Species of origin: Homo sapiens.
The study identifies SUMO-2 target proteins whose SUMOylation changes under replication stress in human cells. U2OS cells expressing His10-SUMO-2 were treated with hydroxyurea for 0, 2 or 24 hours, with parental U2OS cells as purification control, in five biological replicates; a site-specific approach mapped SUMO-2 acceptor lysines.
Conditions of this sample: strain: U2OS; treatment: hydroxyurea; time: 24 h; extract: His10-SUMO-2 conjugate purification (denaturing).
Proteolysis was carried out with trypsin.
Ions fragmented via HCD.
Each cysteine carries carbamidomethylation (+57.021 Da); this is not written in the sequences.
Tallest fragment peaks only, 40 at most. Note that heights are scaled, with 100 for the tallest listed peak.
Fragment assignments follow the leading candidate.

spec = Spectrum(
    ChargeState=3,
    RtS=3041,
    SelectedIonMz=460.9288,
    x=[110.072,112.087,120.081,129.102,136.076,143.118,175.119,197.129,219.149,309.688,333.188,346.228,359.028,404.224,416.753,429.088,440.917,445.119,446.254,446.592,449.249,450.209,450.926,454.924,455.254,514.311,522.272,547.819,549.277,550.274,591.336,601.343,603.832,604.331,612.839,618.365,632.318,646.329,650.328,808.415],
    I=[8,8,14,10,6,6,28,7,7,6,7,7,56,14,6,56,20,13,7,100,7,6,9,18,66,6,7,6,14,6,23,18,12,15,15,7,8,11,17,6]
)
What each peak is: 175.119 y1 +R, 618.365 y5, 309.688 y5++, 416.753 y7++ +TL, 547.819 y9++ +YV, 591.336 y10++ +S, 450.209 b3 +(carb)-RSY, 549.277 b4 +V, 650.328 b5 +T, 603.832 b10++, 514.311 y4-NH3, 601.343 y5-NH3, 632.318 b5-H2O, 454.924 precursor-H2O+++, 455.254 precursor-NH3+++, 112.087 immonium R-NH3, 136.076 immonium Y, 604.331 b10++ iso1
Best candidate: (carb)-RSYVTLSSLRR
Match probability: 99%
Competing matches: nothing close
Modifications: carbamylation on the N-terminus
Molecular formula: C58H101N21O18
Calculated monoisotopic mass: 1379.7633 Da
Matched intensity: 41%
Backbone bonds with an ion: 7 of 10
Organism: Homo sapiens
Measured neutral mass: 1379.765 Da